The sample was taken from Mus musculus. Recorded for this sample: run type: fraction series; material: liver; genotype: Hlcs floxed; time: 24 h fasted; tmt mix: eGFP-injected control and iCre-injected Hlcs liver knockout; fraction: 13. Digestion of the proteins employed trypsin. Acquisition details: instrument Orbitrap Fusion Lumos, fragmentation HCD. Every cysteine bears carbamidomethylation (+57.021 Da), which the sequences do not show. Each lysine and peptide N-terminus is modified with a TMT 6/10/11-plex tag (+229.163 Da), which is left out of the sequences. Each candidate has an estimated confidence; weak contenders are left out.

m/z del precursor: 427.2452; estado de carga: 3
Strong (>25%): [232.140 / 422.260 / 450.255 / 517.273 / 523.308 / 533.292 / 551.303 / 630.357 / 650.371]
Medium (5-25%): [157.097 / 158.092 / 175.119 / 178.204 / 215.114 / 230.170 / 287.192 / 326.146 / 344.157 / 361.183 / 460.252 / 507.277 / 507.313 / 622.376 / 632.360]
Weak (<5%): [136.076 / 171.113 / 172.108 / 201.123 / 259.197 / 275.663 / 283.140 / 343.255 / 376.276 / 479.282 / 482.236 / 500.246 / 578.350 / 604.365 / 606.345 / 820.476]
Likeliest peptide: GYTVLGVEGR
Probability correct: 0.99
Could also be: nothing close
Elemental formula: C54[13C]4H95N14[15N]O17 | Matched intensity: 88% | Cleavages seen: 9 of 9 | Protein match: Fatty acid synthase (Fasn, P19096) | Species: Mus musculus | Stretches of unproven order: none
Peak identities:
175.119,y1
232.140,y2
361.183,y3
460.252,y4
517.273,y5
630.357,y6
287.192,b1
450.255,b2
551.303,b3
650.371,b4
820.476,b6
158.092,y1-NH3
215.114,y2-NH3
344.157,y3-NH3
500.246,y5-NH3
533.292,b3-H2O
632.360,b4-H2O
259.197,a1
422.260,a2
523.308,a3
622.376,a4
157.097,int(GV)
171.113,int(LG)
201.123,int(TV)
136.076,immonium Y
230.170,whole tag